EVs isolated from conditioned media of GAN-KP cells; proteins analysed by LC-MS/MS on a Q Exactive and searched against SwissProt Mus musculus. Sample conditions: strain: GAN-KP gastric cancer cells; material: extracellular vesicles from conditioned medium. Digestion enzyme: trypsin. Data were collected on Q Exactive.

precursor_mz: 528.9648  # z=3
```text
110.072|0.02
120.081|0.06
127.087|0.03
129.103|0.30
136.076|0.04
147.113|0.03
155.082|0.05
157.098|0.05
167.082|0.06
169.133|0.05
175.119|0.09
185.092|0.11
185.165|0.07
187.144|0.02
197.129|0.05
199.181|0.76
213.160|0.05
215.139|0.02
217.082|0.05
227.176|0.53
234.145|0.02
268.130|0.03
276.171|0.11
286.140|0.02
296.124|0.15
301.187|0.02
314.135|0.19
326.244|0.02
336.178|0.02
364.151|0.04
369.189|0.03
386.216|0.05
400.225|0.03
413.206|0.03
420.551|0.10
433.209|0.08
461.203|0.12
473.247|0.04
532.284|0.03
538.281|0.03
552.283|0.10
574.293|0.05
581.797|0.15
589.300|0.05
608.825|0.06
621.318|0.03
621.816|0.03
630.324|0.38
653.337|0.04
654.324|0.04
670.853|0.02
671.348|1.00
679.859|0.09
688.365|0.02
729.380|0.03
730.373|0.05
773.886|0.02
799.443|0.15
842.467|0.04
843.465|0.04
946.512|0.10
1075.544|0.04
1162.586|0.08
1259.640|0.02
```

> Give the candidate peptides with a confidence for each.
LIVPSEFKPTSPNR, 0.99

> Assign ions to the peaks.
y1: 175.119
y3: 386.216
y4: 473.247
y5: 574.293
y6: 671.348
y6^2+: 336.178
y7: 799.443
y7^2+: 400.225
y8: 946.512
y9^2+: 538.281
y10: 1162.586
y10^2+: 581.797
y11: 1259.640
y11^2+: 630.324
y11^3+: 420.551
y12^2+: 679.859
b2: 227.176
b3: 326.244
y3-NH3: 369.189
y6-H2O: 653.337
y6-NH3: 654.324
y11-H2O^2+: 621.318
y11-NH3^2+: 621.816
y12-H2O^2+: 670.853
a2: 199.181
int(PS-CO): 157.098
int(PS-H2O): 167.082
int(VP-CO): 169.133
int(PS): 185.092
int(IV-CO): 185.165
int(VP): 197.129
int(IV): 213.160
int(SE): 217.082
int(PTS-H2O): 268.130
int(FK): 276.171
int(PTS): 286.140
int(PSE-H2O): 296.124
int(PSE): 314.135
int(SEF): 364.151
int(VPSE): 413.206
int(PSEF): 461.203
int(PSEFK): 589.300
immonium F: 120.081